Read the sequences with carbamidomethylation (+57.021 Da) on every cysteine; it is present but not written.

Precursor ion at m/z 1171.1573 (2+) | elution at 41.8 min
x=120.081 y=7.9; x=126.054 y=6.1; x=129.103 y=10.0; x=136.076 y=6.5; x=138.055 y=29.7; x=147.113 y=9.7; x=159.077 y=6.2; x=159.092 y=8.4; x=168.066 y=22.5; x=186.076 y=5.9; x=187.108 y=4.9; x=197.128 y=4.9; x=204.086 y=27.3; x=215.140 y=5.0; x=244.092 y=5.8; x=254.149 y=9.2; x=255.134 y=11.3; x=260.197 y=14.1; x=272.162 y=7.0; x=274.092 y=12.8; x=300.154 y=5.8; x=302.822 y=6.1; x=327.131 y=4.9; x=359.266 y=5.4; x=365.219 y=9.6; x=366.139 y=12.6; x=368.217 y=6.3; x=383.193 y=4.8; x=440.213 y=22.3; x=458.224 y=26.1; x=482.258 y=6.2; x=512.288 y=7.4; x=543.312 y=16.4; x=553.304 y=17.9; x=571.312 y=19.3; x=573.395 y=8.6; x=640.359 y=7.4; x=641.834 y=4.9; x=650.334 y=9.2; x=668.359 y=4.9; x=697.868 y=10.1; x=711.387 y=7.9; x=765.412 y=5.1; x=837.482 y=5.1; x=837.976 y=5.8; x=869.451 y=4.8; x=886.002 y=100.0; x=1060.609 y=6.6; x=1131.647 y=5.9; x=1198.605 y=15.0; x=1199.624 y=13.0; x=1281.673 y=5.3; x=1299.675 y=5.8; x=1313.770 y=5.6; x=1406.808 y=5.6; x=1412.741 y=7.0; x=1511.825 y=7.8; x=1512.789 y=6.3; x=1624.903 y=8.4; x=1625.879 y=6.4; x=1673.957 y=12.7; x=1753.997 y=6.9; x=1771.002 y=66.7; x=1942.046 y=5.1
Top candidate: N[Deamidated]ALTGLPPGLFQASATLDTLVLK
Confidence: almost certain, 98%
Next best: -
Monoisotopic mass: 2340.2941 Da
Precursor error: +2.6 ppm
Intensity explained: 58%
Backbone bonds with an ion: 12 of 22
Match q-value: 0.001
Source protein: Leucine-rich alpha-2-glycoprotein (LRG1, P02750)
Protein positions: 126-148
Taxon: Homo sapiens
Residues whose order the peaks leave open: N1-L3, T4-G5, G9-L10, F11-Q12, S14-D18, T19-L20
Assigned peaks: y1 at 147.113; y2 at 260.197; y3 at 359.266; y5 at 573.395; y10 at 1060.609; y11 at 1131.647; y13 at 1406.808; y16 at 1673.957; y16²⁺ at 837.482; y17 at 1771.002; y17²⁺ at 886.002; b3 at 300.154; b5 at 458.224; b6 at 571.312; b7 at 668.359; b8 at 765.412; b13 at 1281.673; y1-H2O at 129.103; y17-NH3 at 1753.997; b4-H2O at 383.193; b5-H2O at 440.213; b6-H2O at 553.304; a2 at 159.077; a3 at 272.162; a6 at 543.312; int. LT-H2O at 197.128; int. LT at 215.140; int. GLPP at 365.219; int. PPGLF at 512.288; Imm-F at 120.081

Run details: In terms of species, the sample is from Homo sapiens. Recorded for this sample: material: serum; clinical group: HLA-conferred type 1 diabetes risk; time: time of delivery. The proteins underwent trypsin digestion. Data were collected with HCD fragmentation on Q Exactive HF.